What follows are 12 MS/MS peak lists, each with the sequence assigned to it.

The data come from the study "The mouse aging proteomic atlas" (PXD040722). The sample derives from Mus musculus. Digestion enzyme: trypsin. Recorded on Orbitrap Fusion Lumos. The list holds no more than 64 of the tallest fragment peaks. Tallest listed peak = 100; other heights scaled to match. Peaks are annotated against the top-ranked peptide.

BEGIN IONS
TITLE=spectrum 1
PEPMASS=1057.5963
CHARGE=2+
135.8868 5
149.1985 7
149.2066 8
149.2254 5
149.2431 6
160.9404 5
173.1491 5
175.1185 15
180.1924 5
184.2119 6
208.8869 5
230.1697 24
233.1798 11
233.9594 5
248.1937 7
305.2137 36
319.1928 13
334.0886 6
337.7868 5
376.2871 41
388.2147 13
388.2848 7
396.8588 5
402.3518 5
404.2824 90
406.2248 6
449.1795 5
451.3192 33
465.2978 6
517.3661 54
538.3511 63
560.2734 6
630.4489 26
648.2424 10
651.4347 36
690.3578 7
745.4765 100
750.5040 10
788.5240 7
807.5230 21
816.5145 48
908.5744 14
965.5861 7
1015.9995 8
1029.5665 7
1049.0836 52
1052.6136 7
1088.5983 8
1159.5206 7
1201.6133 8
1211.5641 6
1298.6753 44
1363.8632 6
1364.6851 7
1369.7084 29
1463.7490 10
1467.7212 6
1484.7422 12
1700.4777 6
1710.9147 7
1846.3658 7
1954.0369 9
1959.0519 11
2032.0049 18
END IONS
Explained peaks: y1 +K[+304.2071] 451.32, y2 +S 538.35, y3 +I 651.43, y4 +V 750.50, y5 +G 807.52, y6 +T 908.57, y7 +G 965.59, y9 +C[+45.9877]S 1201.61, y10 +P 1298.68, y11 +A 1369.71, y12 +D 1484.74, y14 +LL 1710.91, b1 +[+304.2071]-V 404.28, b2 +L 517.37, b3 +L 630.45, b4 +D 745.48, b5 +A 816.51, b11 1364.69, b12 +V 1463.75, y12-NH3 1467.72, a1 376.29, a5 788.52, precursor-NH3²⁺ 1049.08, internal PC[+45.9877]S 334.09, intact tag 305.21
Candidate sequences:
* [+304.2071]-VLLDAPC[+45.9877]SGTGVISK[+304.2071] (probable)
Protein match: 28S rRNA (cytosine-C(5))-methyltransferase (Nop2, Q922K7)
Protein's organism: Mus musculus
Observed mass: 2113.178 Da

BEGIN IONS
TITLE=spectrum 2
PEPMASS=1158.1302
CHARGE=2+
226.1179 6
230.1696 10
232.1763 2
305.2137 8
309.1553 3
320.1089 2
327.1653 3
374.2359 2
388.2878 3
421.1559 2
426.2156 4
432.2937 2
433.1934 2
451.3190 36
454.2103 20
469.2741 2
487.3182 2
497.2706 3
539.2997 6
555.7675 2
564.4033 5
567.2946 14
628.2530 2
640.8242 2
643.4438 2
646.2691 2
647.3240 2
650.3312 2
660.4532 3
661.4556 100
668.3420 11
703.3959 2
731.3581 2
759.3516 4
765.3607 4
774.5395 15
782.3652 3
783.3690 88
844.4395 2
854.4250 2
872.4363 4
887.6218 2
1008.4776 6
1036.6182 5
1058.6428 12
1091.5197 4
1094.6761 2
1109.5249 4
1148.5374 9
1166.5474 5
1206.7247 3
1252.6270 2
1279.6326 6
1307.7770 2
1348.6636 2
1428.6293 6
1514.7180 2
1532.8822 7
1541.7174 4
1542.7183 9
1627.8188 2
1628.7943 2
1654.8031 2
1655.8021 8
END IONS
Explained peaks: y1 +K[+304.2071] 451.32, y2 +L 564.40, y3 +P 661.46, y4 +L 774.54, y5 +L 887.62, y6 +C[+45.9877] 1036.62, y8 +GL 1206.72, y9 +T 1307.78, y11 +PQ 1532.88, b1 +[+304.2071]-C[+45.9877] 454.21, b2 +I 567.29, b3 +T 668.34, b4 +D 783.37, b6 +PQ 1008.48, b7 +T 1109.52, b8 +G 1166.55, b9 +L 1279.63, b10 +C[+45.9877] 1428.63, b11 +L 1541.72, b12 +L 1654.80, y3-H2O 643.44, b3-H2O 650.33, b4-H2O 765.36, b7-H2O 1091.52, b8-H2O 1148.54, a1 426.22, a2 539.30, internal PQ 226.12, internal PQT-H2O 309.16, internal GLC[+45.9877] 320.11, internal PQT 327.17, internal TGLC[+45.9877] 421.16, internal GLC[+45.9877]L 433.19, internal PQTGL 497.27, internal PQTGLC[+45.9877] 646.27, intact tag 305.21
Candidate sequences:
* [+304.2071]-C[+45.9877]ITDPQTGLC[+45.9877]LLPLK[+304.2071] (probable)
Protein match: Plectin (Plec, Q9QXS1)
Protein's organism: Mus musculus
Observed mass: 2314.246 Da

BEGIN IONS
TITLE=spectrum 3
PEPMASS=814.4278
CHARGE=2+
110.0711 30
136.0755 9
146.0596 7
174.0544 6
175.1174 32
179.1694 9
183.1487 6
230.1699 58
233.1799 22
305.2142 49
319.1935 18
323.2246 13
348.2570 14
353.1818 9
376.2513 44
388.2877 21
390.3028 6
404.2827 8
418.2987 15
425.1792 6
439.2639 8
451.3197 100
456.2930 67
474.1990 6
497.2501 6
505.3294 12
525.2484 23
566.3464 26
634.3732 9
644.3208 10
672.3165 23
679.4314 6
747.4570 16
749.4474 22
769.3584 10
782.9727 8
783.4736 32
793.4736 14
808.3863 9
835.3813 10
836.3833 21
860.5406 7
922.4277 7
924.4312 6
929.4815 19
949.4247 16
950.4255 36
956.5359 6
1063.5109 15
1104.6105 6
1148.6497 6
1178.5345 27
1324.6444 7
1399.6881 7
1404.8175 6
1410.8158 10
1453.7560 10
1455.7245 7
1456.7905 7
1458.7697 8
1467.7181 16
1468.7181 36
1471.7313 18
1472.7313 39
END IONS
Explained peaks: y1 +K[+304.2071] 451.32, y2 +D 566.35, y3 +L 679.43, y4 +N 793.47, y5 +Y 956.54, b1 +[+304.2071]-A 376.25, b2 +C[+45.9877] 525.25, b3 +F 672.32, b4 +Y 835.38, b5 +N 949.42, a1 348.26, a2 497.25, a3 644.32, internal FYN 425.18, immonium Y 136.08, intact tag 305.21
Candidate sequences:
* [+304.2071]-AC[+45.9877]FYNLDK[+304.2071] (probable)
Protein match: Splicing factor 45 (Rbm17, Q8JZX4)
Protein's organism: Mus musculus
Observed mass: 1626.841 Da

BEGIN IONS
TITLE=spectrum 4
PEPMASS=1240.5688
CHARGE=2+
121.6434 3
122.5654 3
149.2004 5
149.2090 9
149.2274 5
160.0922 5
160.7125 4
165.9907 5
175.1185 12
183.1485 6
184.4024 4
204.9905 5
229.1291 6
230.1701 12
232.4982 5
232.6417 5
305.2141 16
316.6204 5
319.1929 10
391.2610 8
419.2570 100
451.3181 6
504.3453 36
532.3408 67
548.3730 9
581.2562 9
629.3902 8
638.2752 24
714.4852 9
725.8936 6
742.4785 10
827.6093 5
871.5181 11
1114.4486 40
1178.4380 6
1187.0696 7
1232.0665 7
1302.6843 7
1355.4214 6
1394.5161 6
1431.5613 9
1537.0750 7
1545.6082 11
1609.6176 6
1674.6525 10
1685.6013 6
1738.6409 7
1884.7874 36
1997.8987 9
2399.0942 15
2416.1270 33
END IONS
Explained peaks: y1 +R 175.12, y5 581.26, y10 1178.44, y12 +TD 1394.52, y14 +NT 1609.62, y15 +E 1738.64, b1 +[+304.2071]-N 419.26, b2 +L 532.34, b3 +P 629.39, b4 +I 742.48, b5 +E 871.52, b9 1302.68, y10-CH4SO 1114.45, y13-CH4SO 1431.56, y14-CH4SO 1545.61, y15-CH4SO 1674.65, y17-CH4SO 1884.79, a1 391.26, a2 504.35, a4 714.49, precursor-NH3²⁺ 1232.07, intact tag 305.21
Candidate sequences:
* [+304.2071]-NLPIENTTDC[+45.9877]LSTM[+15.9949]ASVC[+45.9877]R (probable)
Protein match: CYFIP-related Rac1 interactor B (Cyrib, Q921M7)
Protein's organism: Mus musculus
Observed mass: 2479.123 Da

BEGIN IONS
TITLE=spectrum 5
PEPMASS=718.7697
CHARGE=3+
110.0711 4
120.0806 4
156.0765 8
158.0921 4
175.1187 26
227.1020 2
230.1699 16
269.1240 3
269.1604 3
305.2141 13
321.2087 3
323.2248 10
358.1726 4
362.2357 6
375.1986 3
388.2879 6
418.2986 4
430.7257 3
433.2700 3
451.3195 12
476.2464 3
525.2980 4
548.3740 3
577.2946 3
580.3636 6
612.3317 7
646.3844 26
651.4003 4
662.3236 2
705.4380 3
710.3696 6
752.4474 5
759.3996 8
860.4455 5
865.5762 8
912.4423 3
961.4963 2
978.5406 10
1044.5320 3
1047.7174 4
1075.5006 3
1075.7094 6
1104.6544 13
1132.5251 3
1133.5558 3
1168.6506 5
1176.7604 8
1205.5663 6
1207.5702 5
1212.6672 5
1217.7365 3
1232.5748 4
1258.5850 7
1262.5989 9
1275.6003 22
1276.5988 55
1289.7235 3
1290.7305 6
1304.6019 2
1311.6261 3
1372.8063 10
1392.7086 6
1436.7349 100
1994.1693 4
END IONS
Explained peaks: y1 +K[TMTpro] 451.32, y2 +E 580.36, y3 +A 651.40, y4 +T 752.45, y6 +PE 978.54, y9 +PIT 1289.72, b1 +[TMTpro]-Q 433.27, b2 +K[TMTpro] 865.58, b4 +PI 1075.71, b5 +T 1176.76, a4 1047.72, intact tag 305.21
Candidate sequences:
* [TMTpro]-QK[TMTpro]PITPETAEK[TMTpro] (probable)
Modifications: a TMTpro tag on the N-terminus, a TMTpro tag on K2 and a TMTpro tag on K11
Monoisotopic mass: 2153.2878 Da
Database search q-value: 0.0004
Protein match: Cell division control protein 42 homolog (Cdc42, P60766)
Protein's organism: Mus musculus
Observed mass: 2153.287 Da

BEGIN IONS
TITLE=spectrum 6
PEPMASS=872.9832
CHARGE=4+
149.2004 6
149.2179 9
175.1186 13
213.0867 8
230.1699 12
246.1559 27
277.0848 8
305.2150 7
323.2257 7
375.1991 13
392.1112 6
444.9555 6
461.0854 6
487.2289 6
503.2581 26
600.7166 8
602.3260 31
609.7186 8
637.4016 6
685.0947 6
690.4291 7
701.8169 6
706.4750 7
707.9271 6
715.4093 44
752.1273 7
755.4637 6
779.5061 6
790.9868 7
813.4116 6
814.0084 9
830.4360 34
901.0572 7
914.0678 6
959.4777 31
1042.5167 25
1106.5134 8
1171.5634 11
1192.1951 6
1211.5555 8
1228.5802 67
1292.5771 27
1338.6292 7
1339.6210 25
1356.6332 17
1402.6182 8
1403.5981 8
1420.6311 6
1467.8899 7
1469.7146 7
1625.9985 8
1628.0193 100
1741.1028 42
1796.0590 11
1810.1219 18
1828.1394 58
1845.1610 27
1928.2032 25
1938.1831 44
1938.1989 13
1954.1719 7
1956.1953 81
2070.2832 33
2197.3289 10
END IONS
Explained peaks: y1 +R 175.12, y2 +A 246.16, y3 +E 375.20, y4 +Q 503.26, y5 +V 602.33, y6 +I 715.41, y7 +D 830.44, y8 +E 959.48, y9 +M[Oxidation] 1106.51, y11 +GE 1292.58, y12 +Q 1420.63, b4²⁺ 706.48, b6 +TD 1628.02, b7 +I 1741.10, b8 +S 1828.14, b9 +Q 1956.20, b10³⁺ +I 690.43, b11 +Q 2197.33, b12³⁺ +G 752.13, b13²⁺ +E 1192.20, y7-NH3 813.41, y9-CH4SO 1042.52, y10-CH4SO 1171.56, y11-CH4SO 1228.58, y12-CH4SO 1356.63, y12-H2O 1402.62, y12-NH3 1403.60, y12-H2O²⁺ 701.82, y13-CH4SO 1469.71, b8-H2O 1810.12, b9-H2O 1938.18, a9 1928.20, internal EM[Oxidation] 277.08, internal M[Oxidation]ED 392.11, intact tag 305.22
Candidate sequences:
* [TMTpro]-K[TMTpro]K[TMTpro]LETDISQIQGEM[Oxidation]EDIVQEAR (secure)
Modifications: a TMTpro tag on the N-terminus, a TMTpro tag on K1, a TMTpro tag on K2 and oxidation on M14
Monoisotopic mass: 3487.9014 Da
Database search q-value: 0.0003
Observed mass: 3487.904 Da

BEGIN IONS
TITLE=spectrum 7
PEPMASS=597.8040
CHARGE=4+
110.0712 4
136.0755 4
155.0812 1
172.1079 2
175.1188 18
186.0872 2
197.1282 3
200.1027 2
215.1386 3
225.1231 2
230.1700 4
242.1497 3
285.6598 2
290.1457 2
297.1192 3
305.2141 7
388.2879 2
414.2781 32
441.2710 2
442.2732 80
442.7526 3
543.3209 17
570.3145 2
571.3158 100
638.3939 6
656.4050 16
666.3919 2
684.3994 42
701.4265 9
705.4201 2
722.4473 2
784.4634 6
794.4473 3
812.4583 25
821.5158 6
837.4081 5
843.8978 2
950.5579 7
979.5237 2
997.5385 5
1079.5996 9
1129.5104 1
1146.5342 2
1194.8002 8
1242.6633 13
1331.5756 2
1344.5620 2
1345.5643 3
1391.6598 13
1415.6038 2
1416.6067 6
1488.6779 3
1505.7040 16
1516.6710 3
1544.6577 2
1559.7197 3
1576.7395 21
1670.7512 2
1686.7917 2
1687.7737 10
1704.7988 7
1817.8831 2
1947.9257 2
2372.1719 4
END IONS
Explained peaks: y1 +R 175.12, y2 +D 290.15, y3 +K[+304.2071] 722.45, y4 +V 821.52, y5 +E 950.56, y6 +E 1079.60, y7 +Y 1242.66, y8 +C[+45.9877] 1391.66, y9 +N 1505.70, y10 +A 1576.74, y11 +Q 1704.80, y12 +L 1817.88, b1 +[+304.2071]-H 442.27, b2 +E 571.32, b3 +L 684.40, b4 +Q 812.46, b6 +AN 997.54, b7 +C[+45.9877] 1146.53, y3-NH3 705.42, y9-NH3 1488.68, y10-NH3 1559.72, y11-H2O 1686.79, y11-NH3 1687.77, y11-H2O²⁺ 843.90, b3-H2O 666.39, b4-H2O 794.45, b6-H2O 979.52, b7-NH3 1129.51, a1 414.28, a2 543.32, a3 656.41, a4 784.46, internal QA-CO 172.11, internal AN 186.09, internal QA 200.10, internal LQ 242.15, immonium H 110.07, immonium Y 136.08, intact tag 305.21
Candidate sequences:
* [+304.2071]-HELQANC[+45.9877]YEEVK[+304.2071]DR (probable)
Protein match: Cofilin-1 (Cfl1, P18760)
Protein's organism: Mus musculus
Observed mass: 2387.187 Da

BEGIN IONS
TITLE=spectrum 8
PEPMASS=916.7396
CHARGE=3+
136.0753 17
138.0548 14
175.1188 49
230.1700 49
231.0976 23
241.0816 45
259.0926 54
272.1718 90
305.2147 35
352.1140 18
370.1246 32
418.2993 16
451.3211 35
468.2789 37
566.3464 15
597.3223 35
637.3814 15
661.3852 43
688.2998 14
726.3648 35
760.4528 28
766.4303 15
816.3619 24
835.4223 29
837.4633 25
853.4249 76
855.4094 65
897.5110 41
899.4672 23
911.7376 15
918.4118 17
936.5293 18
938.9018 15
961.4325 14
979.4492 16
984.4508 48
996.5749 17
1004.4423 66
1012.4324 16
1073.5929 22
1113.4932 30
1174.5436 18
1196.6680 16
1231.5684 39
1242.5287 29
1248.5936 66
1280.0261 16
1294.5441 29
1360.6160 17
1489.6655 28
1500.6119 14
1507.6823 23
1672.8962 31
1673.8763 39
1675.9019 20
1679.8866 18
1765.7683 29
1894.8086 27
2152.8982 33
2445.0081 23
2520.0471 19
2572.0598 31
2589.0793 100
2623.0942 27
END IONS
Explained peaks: y1 +R 175.12, y2 +P 272.17, y11 1248.59, b1 +[+304.2071]-Y 468.28, b2 +E 597.32, b3 +E 726.36, b4 +E 855.41, b5 +E 984.45, b6 +E 1113.49, b7 +E 1242.53, b9 +EE 1500.61, y5-NH3 688.30, y6-NH3 816.36, y8-NH3 1004.44, y10-NH3 1174.54, y11-NH3 1231.57, y12-NH3 1360.62, y13-NH3 1489.67, y16-NH3²⁺ 938.90, immonium Y 136.08, intact tag 305.21
Candidate sequences:
* [+304.2071]-YEEEEEEEEGGISTQQC[+45.9877]RPR (probable)
Protein match: Prickle-like protein 2 (Prickle2, Q80Y24)
Protein's organism: Mus musculus
Observed mass: 2747.197 Da

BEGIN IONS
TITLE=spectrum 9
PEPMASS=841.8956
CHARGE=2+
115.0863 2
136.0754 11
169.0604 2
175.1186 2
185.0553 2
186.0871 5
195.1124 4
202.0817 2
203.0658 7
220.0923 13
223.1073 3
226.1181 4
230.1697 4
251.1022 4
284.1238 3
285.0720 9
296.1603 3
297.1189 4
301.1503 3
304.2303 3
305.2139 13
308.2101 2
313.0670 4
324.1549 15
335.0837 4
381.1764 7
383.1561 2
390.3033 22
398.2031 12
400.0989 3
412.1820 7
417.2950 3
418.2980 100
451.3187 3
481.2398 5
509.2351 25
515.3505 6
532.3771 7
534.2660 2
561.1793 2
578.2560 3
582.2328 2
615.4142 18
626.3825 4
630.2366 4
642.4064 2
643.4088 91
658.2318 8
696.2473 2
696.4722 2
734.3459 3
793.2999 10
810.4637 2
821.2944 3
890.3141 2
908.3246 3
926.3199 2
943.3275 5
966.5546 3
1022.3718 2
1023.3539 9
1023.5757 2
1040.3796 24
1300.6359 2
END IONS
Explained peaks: y2 +SN 220.09, y3 +Y 383.16, y8 943.33, y9 +P 1040.38, b1 +[+304.2071]-L 418.30, b2 +P 515.35, b3 +Q 643.41, b6 +PPE 966.55, b7 +G 1023.58, b9 +QC[+45.9877] 1300.64, y2-H2O 202.08, y2-NH3 203.07, y9-H2O 1022.37, y9-NH3 1023.35, b3-NH3 626.38, a1 390.30, a3 615.41, internal GQ 186.09, internal PP 195.11, internal YS-CO 223.11, internal PQ 226.12, internal YS 251.10, internal PEG 284.12, internal C[+45.9877]Y-CO 285.07, internal C[+45.9877]Y 313.07, internal PPE 324.15, internal GQC[+45.9877] 335.08, internal PPEG 381.18, internal C[+45.9877]YS 400.10, internal PEGQ 412.18, internal PPEGQ 509.24, internal PEGQC[+45.9877] 561.18, internal PPEGQC[+45.9877] 658.23, immonium Y 136.08, intact tag 305.21
Candidate sequences:
* [+304.2071]-LPQPPEGQC[+45.9877]YSN (probable)
Observed mass: 1681.777 Da

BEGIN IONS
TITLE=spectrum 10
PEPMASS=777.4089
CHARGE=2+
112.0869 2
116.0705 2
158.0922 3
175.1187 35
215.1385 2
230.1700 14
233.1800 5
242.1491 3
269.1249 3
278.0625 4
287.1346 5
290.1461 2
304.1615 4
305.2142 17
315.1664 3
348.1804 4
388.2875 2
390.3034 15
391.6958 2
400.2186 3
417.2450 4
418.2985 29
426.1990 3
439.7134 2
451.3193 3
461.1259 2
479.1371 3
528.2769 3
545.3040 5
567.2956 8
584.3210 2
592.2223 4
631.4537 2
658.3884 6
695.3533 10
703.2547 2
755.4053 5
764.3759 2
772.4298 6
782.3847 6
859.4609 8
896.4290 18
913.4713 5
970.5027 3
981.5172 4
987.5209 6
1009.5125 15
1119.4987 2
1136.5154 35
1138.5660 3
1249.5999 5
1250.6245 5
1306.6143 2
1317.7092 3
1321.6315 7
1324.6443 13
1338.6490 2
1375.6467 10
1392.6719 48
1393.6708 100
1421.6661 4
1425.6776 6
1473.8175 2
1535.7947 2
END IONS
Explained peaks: y1 +R 175.12, y2 +E 304.16, y3 +L 417.25, y4 +Q 545.30, y5 +L 658.39, y6 +N 772.43, y7 +S 859.46, y8 +Q 987.52, y9 +C[+45.9877] 1136.52, b1 +[+304.2071]-I 418.30, b2 +C[+45.9877] 567.30, b3 +Q 695.35, b4 +S 782.38, b5 +N 896.43, b6 +L 1009.51, y1-NH3 158.09, y2-NH3 287.13, y3-NH3 400.22, y4-NH3 528.28, y6-NH3 755.41, y8-NH3 970.50, y9-NH3 1119.50, b4-H2O 764.38, a1 390.30, a6 981.52, internal LQ 242.15, internal C[+45.9877]Q 278.06, internal SNL 315.17, internal C[+45.9877]QSN 479.14, immonium R-NH3 112.09, intact tag 305.21
Candidate sequences:
* [+304.2071]-IC[+45.9877]QSNLQLER (probable)
Protein match: Integrin alpha-7 (Itga7, Q61738)
Protein's organism: Mus musculus
Observed mass: 1552.803 Da

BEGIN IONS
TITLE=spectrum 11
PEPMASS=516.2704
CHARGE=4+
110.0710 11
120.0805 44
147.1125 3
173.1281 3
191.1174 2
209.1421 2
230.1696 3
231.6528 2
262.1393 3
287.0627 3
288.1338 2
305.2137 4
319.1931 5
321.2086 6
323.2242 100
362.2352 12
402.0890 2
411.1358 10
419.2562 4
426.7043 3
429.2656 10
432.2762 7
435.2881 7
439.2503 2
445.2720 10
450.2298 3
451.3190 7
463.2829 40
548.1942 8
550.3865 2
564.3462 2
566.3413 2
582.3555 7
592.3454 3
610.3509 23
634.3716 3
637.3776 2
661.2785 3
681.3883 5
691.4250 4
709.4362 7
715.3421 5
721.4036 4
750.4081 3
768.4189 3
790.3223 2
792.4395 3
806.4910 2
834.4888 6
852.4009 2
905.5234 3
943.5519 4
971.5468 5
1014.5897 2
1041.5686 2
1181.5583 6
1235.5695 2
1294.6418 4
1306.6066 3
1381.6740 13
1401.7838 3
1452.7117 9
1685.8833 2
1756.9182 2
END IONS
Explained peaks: y1 +K[+304.2071] 451.32, y2 +D 566.34, y3 +C[+45.9877] 715.34, y4 +H 852.40, y4²⁺ 426.70, y7 +SEL 1181.56, y8 +L 1294.64, y9 +S 1381.67, y10 +A 1452.71, b1 +[+304.2071]-G 362.24, b2 +T 463.28, b3 +F 610.35, b4 +A 681.39, b5 +S 768.42, b2-H2O 445.27, b3-H2O 592.35, b5-H2O 750.41, a2 435.29, a3 582.36, internal HC[+45.9877] 287.06, internal HC[+45.9877]D 402.09, immonium H 110.07, immonium F 120.08, intact tag 305.21
Candidate sequences:
* [+304.2071]-GTFASLSELHC[+45.9877]DK[+304.2071] (probable)
Observed mass: 2061.052 Da

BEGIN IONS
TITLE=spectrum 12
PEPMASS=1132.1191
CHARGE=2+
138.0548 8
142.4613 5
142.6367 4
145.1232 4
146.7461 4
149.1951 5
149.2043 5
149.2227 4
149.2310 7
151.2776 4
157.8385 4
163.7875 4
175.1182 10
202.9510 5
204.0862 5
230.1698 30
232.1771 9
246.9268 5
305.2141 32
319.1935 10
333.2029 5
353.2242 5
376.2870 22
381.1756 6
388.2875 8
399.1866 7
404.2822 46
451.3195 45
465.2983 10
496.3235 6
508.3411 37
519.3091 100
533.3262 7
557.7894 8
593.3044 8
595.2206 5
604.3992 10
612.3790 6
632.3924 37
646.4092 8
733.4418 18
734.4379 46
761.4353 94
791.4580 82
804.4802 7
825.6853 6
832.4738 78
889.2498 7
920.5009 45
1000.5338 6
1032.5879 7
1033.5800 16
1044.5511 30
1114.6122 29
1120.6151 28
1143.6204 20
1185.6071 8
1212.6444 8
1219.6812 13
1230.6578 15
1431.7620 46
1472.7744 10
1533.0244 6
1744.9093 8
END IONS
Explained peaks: y1 +K[TMTpro] 451.32, y2 +G 508.34, y4 +PE 734.44, y5 +G 791.46, y6 +E 920.50, y7 +I 1033.58, y8 +S 1120.62, y9 +V 1219.68, y11 +PD 1431.76, b1 +[TMTpro]-V 404.28, b2 +D 519.31, b3 +I 632.39, b4 +E 761.44, b5 +A 832.47, b7 +PD 1044.55, b8 +V 1143.62, b9 +S 1230.66, b11 +IE 1472.77, b9-H2O 1212.64, a1 376.29, a3 604.40, a4 733.44, a5 804.48, internal PDVS 399.19, intact tag 305.21
Candidate sequences:
* [TMTpro]-VDIEAPDVSIEGPEGK[TMTpro] (secure)
Modifications: a TMTpro tag on the N-terminus and a TMTpro tag on K16
Monoisotopic mass: 2262.2240 Da
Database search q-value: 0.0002
Protein match: AHNAK nucleoprotein (Ahnak, E9Q616)
Protein's organism: Mus musculus
Observed mass: 2262.224 Da